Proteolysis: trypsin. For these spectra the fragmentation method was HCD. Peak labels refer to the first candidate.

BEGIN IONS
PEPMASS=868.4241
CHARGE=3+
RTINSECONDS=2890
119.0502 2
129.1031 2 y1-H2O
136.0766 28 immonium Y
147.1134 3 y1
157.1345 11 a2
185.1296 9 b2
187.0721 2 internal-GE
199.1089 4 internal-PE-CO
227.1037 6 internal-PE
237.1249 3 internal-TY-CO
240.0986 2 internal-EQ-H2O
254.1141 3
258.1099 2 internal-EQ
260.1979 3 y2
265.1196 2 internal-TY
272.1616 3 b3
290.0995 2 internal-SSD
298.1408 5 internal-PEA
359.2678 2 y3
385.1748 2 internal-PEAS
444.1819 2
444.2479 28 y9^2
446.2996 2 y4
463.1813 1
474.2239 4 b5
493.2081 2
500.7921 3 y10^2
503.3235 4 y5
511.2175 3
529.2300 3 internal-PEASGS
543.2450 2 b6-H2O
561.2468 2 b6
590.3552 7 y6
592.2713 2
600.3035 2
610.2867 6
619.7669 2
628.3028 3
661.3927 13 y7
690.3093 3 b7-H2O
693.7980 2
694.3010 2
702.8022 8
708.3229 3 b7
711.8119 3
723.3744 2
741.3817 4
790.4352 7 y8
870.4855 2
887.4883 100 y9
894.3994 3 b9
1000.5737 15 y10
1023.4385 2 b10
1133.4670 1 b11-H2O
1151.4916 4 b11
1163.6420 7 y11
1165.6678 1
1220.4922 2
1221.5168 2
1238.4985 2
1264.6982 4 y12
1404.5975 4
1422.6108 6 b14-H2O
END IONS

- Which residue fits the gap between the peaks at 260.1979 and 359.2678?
  The residue matching the gap of 99.0699 is valine (V), residue mass 99.0684.

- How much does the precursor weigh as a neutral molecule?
  Take the m/z, subtract 1.00728, multiply what remains by 3, and you get 2602.250 Da.

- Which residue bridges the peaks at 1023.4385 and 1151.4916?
  A gap of 128.0531 fits glutamine (Q), residue mass 128.0586.

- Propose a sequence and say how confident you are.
  ALSSDSFGEEQSTTYLPEASGSVLK 99%